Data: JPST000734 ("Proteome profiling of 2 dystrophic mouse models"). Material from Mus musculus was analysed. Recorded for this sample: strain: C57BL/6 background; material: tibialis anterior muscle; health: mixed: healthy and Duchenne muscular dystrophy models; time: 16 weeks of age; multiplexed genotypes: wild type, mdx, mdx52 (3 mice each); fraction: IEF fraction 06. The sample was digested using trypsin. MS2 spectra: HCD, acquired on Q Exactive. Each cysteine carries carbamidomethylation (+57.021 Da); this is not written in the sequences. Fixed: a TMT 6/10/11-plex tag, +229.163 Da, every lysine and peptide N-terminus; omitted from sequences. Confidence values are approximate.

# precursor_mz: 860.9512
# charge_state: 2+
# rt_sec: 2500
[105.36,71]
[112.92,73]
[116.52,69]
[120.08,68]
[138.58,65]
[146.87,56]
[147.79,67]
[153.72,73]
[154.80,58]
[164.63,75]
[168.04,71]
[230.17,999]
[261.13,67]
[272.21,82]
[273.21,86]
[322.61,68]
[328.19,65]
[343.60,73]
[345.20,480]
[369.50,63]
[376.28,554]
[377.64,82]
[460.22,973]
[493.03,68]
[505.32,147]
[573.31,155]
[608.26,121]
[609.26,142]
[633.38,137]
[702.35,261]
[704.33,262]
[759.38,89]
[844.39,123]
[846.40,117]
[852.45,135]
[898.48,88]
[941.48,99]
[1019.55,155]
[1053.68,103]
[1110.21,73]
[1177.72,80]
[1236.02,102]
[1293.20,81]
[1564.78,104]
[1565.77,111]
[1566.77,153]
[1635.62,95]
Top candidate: DDLEGSLEQEK, probability 99%
Mods: only the fixed ones; Monoisotopic mass: 1719.8933 Da; Precursor error: -3.1 ppm; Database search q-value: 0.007; Residues whose order the peaks leave open: L7-E8
Peak annotations: cleaved tag at 230.17, b1 at 345.20, y1 at 376.28, b2 at 460.22, y2 at 505.32, b3 at 573.31, y3 at 633.38, b4 at 702.35, b5 at 759.38, b6 at 846.40, b7-H2O at 941.48, y7 at 1019.55